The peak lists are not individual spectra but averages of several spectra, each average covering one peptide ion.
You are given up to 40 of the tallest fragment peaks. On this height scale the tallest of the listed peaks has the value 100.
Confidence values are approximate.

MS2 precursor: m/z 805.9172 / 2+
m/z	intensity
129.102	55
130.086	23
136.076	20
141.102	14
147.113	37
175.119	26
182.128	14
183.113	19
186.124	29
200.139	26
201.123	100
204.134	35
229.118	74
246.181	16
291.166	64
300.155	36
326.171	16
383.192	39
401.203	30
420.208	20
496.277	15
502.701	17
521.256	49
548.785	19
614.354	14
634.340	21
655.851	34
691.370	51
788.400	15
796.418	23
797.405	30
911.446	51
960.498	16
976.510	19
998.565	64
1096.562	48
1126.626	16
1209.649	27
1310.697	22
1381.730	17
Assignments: 129.102 (y1-18), 130.086 (y1-17), 136.076 (imm. Y), 147.113 (y1), 186.124 (y2-18), 201.123 (a2), 204.134 (y2), 229.118 (b2), 291.166 (y3), 300.155 (b3), 383.192 (b4-18), 401.203 (b4), 420.208 (y4), 496.277 (b5-18), 521.256 (y5), 634.340 (y6), 796.418 (b7-18), 797.405 (y7), 911.446 (y8)
Interpretation: DIATLK[+58.0055]NYITESGK (0.99)
PTMs: carboxymethylation on K6
Bond coverage: 11 of 13
Protein match: Small ribosomal subunit protein bS18 (rpsR, P0A7T7)
Order not shown by the fragments: D1-I2, L5-K6

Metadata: The origin of the sample is Escherichia coli. Fragmentation mode: HCD.